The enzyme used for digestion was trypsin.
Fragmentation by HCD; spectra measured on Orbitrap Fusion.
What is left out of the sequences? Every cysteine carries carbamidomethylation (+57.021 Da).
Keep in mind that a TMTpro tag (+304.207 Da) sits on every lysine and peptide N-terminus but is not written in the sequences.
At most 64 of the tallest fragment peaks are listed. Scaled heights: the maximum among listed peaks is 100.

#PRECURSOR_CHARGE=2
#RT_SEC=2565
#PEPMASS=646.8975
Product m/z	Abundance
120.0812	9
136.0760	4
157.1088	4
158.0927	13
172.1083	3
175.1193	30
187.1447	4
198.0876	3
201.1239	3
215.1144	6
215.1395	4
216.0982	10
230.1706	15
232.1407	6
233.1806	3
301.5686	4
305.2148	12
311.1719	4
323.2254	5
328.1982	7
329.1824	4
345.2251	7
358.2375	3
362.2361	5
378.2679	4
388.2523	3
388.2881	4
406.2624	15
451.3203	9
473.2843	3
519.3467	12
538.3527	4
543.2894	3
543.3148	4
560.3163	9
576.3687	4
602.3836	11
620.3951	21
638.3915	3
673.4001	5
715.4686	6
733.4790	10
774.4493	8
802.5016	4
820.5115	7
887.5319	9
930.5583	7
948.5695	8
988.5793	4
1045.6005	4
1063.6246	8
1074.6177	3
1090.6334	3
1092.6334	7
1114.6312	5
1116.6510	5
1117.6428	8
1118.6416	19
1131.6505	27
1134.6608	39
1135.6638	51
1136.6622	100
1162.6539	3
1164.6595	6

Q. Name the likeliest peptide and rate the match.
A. TLTLSQIGR (almost certain)

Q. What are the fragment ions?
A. 175.1193 -> y1 +R; 232.1407 -> y2 +G; 345.2251 -> y3 +I; 473.2843 -> y4 +Q; 560.3163 -> y5 +S; 673.4001 -> y6 +L; 774.4493 -> y7 +T; 887.5319 -> y8 +L; 406.2624 -> b1 +T; 519.3467 -> b2 +L; 620.3951 -> b3 +T; 733.4790 -> b4 +L; 820.5115 -> b5 +S; 948.5695 -> b6 +Q; 157.1088 -> y1-H2O; 158.0927 -> y1-NH3; 215.1144 -> y2-NH3; 328.1982 -> y3-NH3; 543.2894 -> y5-NH3; 602.3836 -> b3-H2O; 715.4686 -> b4-H2O; 802.5016 -> b5-H2O; 930.5583 -> b6-H2O; 378.2679 -> a1; 311.1719 -> internal LSQ-H2O; 329.1824 -> internal LSQ; 305.2148 -> cleaved tag

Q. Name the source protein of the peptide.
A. 26S proteasome non-ATPase regulatory subunit 5 (Psmd5, G3V8G2), residues 101 to 109.